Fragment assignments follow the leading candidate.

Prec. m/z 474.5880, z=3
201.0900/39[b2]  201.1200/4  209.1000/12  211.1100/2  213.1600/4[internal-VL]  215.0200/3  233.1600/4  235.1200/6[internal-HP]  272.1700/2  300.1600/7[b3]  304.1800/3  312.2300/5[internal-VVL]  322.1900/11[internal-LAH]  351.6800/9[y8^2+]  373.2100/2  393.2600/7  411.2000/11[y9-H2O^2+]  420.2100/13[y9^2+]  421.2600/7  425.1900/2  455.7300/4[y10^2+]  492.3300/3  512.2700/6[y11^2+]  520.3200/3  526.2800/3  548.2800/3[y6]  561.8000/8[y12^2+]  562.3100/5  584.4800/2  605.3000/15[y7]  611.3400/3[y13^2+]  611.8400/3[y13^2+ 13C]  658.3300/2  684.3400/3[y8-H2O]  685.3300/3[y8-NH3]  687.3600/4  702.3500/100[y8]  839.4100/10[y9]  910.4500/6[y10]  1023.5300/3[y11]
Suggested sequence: AEVVLAHPGGGSTAR
Reliability: 99%
Competing matches: nothing close
Elemental formula: C60H100N20O20
Mass error: -0.1 ppm
Explained intensity: 79%
Backbone bonds with an ion: 8 of 14
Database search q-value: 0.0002
Protein's organism: Rattus norvegicus
Observed mass: 1420.742 Da
Cleavage: one end was not made by the enzyme

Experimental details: The sample originates from Rattus norvegicus. Peptides were produced with trypsin as the protease. The spectra were recorded on Q Exactive HF-X.